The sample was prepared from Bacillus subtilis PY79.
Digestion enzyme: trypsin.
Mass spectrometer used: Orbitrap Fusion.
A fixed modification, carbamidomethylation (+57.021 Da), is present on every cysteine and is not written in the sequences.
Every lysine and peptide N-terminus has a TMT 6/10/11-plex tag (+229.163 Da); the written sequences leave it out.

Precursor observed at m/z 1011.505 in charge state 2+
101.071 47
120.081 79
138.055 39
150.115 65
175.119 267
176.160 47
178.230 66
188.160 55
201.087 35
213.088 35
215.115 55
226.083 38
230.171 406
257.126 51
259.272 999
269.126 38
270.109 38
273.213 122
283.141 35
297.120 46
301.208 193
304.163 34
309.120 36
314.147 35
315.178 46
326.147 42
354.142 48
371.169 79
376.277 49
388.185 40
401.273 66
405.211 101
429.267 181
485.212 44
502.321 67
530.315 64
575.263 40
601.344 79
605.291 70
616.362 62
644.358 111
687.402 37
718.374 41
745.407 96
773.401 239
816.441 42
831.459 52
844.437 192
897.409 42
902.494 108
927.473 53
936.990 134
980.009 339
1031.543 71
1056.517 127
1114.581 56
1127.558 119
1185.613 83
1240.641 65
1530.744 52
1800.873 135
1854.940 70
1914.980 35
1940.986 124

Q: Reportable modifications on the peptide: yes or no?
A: Yes. On the peptide: oxidation on M7.

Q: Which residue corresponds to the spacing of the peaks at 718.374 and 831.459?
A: A difference of 113.085 is observed; it matches leucine or isoleucine (L/I), residue mass 113.084.

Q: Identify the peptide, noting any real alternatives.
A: AQTNEAM[Oxidation]EALIAETER
Estimated confidence: firm

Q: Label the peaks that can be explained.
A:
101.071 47 immonium Q
120.081 79 unknown
138.055 39 unknown
150.115 65 unknown
175.119 267 y1+
176.160 47 unknown
178.230 66 unknown
188.160 55 unknown
201.087 35 unknown
213.088 35 unknown
215.115 55 unknown
226.083 38 unknown
230.171 406 tag ion
257.126 51 unknown
259.272 999 unknown
269.126 38 unknown
270.109 38 unknown
273.213 122 a1+
283.141 35 unknown
297.120 46 unknown
301.208 193 b1+
304.163 34 y2+
309.120 36 unknown
314.147 35 unknown
315.178 46 unknown
326.147 42 unknown
354.142 48 unknown
371.169 79 unknown
376.277 49 unknown
388.185 40 y3-NH3+
401.273 66 a2+
405.211 101 y3+
429.267 181 b2+
485.212 44 unknown
502.321 67 a3+
530.315 64 b3+
575.263 40 unknown
601.344 79 unknown
605.291 70 y5+
616.362 62 a4+
644.358 111 b4+
687.402 37 unknown
718.374 41 y6+
745.407 96 a5+
773.401 239 b5+
816.441 42 a6+
831.459 52 y7+
844.437 192 b6+
897.409 42 unknown
902.494 108 y8+
927.473 53 b7-CH4SO+
936.990 134 unknown
980.009 339 unknown
1031.543 71 y9+
1056.517 127 b8-CH4SO+
1114.581 56 y10-CH4SO+
1127.558 119 b9-CH4SO+
1185.613 83 y11-CH4SO+
1240.641 65 b10-CH4SO+
1530.744 52 unknown
1800.873 135 unknown
1854.940 70 unknown
1914.980 35 unknown
1940.986 124 unknown

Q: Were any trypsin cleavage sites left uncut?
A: There are none.